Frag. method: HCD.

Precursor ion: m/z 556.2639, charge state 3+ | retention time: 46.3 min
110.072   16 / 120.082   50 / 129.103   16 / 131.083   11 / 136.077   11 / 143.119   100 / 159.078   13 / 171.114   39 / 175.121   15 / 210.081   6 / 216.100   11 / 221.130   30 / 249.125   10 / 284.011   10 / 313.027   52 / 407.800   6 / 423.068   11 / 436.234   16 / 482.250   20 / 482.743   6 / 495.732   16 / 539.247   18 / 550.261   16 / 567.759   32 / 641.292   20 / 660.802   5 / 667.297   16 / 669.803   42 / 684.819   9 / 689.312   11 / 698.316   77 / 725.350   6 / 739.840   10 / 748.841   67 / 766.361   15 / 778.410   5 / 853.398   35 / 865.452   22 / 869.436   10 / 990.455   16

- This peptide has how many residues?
  Residues: 17.

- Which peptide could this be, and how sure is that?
  GLTGGFGSHSVC[Carbamidomethyl]GGFRA
Conf.: good, 90%

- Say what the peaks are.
  667.297 y6; 766.361 y7; 853.398 y8; 990.455 y9; 495.732 y9(2+); 539.247 y10(2+); 567.759 y11(2+); 641.292 y12(2+); 669.803 y13(2+); 698.316 y14(2+); 748.841 y15(2+); 171.114 b2; 660.802 y13-18(2+); 689.312 y14-18(2+); 143.119 a2; 550.261 precursor-18(3+); 131.083 internal-TG-28; 159.078 internal-TG; 110.072 Imm-H; 120.082 Imm-F

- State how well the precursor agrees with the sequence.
  Theory gives m/z 556.2633; the error is then +1.0 ppm.

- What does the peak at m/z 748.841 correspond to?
  Peak m/z 748.841 -> y15(2+): the last 15 residues (TGGFGSHSVCGGFRA), charge 2+.

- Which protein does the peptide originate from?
  Keratin, type II cuticular Hb3 (KRT83, P78385), residues 45 to 61; it is shared, with other genes numbering 2.